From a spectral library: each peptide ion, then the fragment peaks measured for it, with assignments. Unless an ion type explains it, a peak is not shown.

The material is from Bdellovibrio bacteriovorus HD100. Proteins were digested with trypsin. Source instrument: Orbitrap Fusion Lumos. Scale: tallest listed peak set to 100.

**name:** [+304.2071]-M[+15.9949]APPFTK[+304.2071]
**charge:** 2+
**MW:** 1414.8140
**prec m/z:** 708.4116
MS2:
(305.214,9) [whole tag]
(398.747,4) [y4²⁺]
(447.276,7) [y5²⁺]
(451.319,15) [y1]
(452.250,17) [b1]
(459.287,20) [b2-CH4SO]
(495.293,4) [a2]
(523.285,16) [b2]
(552.366,9) [y2]
(676.416,100) [precursor-CH4SO²⁺]
(699.429,4) [y3]
(796.486,15) [y4]
(800.463,3) [b5-CH4SO]
(893.539,55) [y5]
(964.575,12) [y6]
$$$$
Confidence: confident, 99%

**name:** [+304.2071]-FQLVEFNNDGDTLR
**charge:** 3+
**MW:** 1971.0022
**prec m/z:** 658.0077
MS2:
(120.080,25) [imm. F]
(175.119,8) [y1]
(213.159,2) [int(LV)]
(229.117,2) [int(VE)]
(288.203,5) [y2]
(305.214,4) [whole tag]
(389.250,26) [y3]
(424.288,3) [a1]
(452.282,30) [b1]
(504.277,4) [y4]
(552.343,5) [a2]
(561.297,36) [y5]
(580.340,100) [b2]
(665.430,14) [a3]
(676.325,15) [y6]
(676.393,2) [b3-NH3]
(693.424,92) [b3]
(764.497,2) [a4]
(773.335,6) [y7-NH3]
(790.367,20) [y7]
(792.492,20) [b4]
(887.383,10) [y8-NH3]
(904.409,27) [y8]
(921.533,23) [b5]
(1034.451,9) [y9-NH3]
(1051.477,25) [y9]
(1162.513,9) [y10-H2O]
(1163.496,10) [y10-NH3]
(1180.519,27) [y10]
(1262.570,2) [y11-NH3]
(1279.582,3) [y11]
$$$$
Confidence: confident, 99%

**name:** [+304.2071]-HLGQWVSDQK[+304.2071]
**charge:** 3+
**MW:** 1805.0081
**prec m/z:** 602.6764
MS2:
(159.091,33) [imm. W]
(221.640,6) [b1²⁺]
(278.182,6) [b2²⁺]
(281.680,3) [y2-NH3²⁺]
(299.172,4) [int(LGQ)]
(305.214,9) [whole tag]
(306.692,19) [b3²⁺]
(370.722,100) [b4²⁺]
(414.278,12) [a1]
(442.273,56) [b1]
(451.319,36) [y1]
(463.761,36) [b5²⁺]
(504.785,2) [b6-NH3²⁺]
(513.295,13) [b6²⁺]
(527.361,3) [a2]
(555.357,22) [b2]
(561.363,3) [y2-H2O]
(562.352,18) [y2-NH3]
(579.378,32) [y2]
(605.320,2) [b8-H2O²⁺]
(605.813,2) [b8-NH3²⁺]
(612.378,32) [b3]
(694.403,18) [y3]
(712.442,11) [a4]
(740.437,56) [b4]
(763.426,6) [y4-H2O]
(764.410,4) [y4-NH3]
(781.436,71) [y4]
(862.497,2) [y5-H2O]
(880.504,17) [y5]
(898.520,4) [a5]
(926.515,4) [b5]
(1025.590,2) [b6]
(1066.586,3) [y6]
(1227.642,2) [b8]
$$$$
Confidence: confident, 99%

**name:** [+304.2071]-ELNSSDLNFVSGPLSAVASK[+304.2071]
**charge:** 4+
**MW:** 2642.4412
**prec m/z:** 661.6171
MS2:
(120.081,15) [imm. F]
(305.214,10) [whole tag]
(355.197,7) [int(SGPL)]
(434.256,22) [b1]
(451.319,89) [y1]
(538.350,89) [y2]
(547.341,26) [b2]
(591.382,7) [y3-H2O]
(609.387,100) [y3]
(708.457,26) [y4]
(748.416,14) [b4]
(779.492,17) [y5]
(835.448,10) [b5]
(866.520,8) [y6]
(933.443,7) [b6-NH3]
(950.471,82) [b6]
(1063.561,15) [b7]
(1177.597,14) [b8]
$$$$
Confidence: confident, 99%

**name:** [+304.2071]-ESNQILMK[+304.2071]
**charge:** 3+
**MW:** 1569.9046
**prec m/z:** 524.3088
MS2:
(202.083,5) [int(SN)]
(305.214,10) [whole tag]
(406.262,5) [a1]
(434.257,45) [b1]
(451.320,75) [y1]
(503.279,18) [b2-H2O]
(521.288,19) [b2]
(582.360,73) [y2]
(607.339,4) [a3]
(617.325,4) [b3-H2O]
(635.331,40) [b3]
(695.444,52) [y3]
(735.393,22) [a4]
(746.367,6) [b4-NH3]
(763.389,100) [b4]
(808.529,5) [y4]
(876.479,12) [b5]
$$$$
Confidence: confident, 99%

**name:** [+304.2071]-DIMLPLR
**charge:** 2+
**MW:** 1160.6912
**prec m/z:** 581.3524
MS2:
(175.118,31) [y1]
(271.176,3) [y2-NH3]
(305.214,6) [whole tag]
(368.228,39) [y3-NH3]
(385.255,21) [y3]
(420.241,25) [b1]
(481.311,6) [y4-NH3]
(498.339,8) [y4]
(533.325,22) [b2]
(572.348,3) [precursor-H2O²⁺]
(629.377,9) [y5]
(636.370,4) [a3]
(664.365,51) [b3]
(742.463,100) [y6]
(749.451,6) [a4]
(777.450,38) [b4]
(874.498,3) [b5]
$$$$
Confidence: probable, 90%
Other candidates: [+304.2071]-DLMIPLR [unlikely, 5%]